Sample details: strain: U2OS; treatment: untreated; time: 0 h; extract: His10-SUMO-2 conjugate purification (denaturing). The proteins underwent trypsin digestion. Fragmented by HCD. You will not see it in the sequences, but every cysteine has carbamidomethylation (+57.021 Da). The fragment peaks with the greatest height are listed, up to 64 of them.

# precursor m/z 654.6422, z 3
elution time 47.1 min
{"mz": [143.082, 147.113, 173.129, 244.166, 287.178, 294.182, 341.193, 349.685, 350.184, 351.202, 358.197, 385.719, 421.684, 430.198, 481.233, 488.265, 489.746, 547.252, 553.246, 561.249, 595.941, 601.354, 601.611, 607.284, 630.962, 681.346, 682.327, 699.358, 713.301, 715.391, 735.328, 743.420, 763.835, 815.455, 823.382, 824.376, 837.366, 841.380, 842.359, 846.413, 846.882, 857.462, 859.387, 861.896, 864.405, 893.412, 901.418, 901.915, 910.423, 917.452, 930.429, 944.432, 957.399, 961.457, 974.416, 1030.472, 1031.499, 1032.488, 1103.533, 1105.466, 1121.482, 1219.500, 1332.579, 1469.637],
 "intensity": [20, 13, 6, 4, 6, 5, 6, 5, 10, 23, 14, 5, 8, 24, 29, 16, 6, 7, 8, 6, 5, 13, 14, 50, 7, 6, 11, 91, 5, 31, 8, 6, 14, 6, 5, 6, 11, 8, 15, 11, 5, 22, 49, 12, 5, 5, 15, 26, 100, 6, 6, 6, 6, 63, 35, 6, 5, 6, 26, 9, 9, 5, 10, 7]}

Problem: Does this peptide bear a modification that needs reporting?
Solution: No, there is none to report.

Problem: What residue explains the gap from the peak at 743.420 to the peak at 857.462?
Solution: The gap is 114.042, which matches asparagine (N), residue mass 114.043.

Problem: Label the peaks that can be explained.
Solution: b2 (143.082), y1 (147.113), y2 (294.182), internal-PSR (341.193), y6++ (350.184), y3 (351.202), y7-NH3++ (421.684), y7++ (430.198), y4 (488.265), y15+++ (607.284), y16+++ (630.962), y6-NH3 (682.327), y6 (699.358), internal-PSRLFN (715.391), b7 (743.420), y7-NH3 (842.359), b8 (857.462), y7 (859.387), y14++ (861.896), y15-H2O++ (901.418), y15-NH3++ (901.915), y15++ (910.423), y8 (974.416), b10 (1103.533), y9 (1105.466), y10 (1219.500)

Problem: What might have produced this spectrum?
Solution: AAPSRLFNMDCPNHGFK
Probability: 99%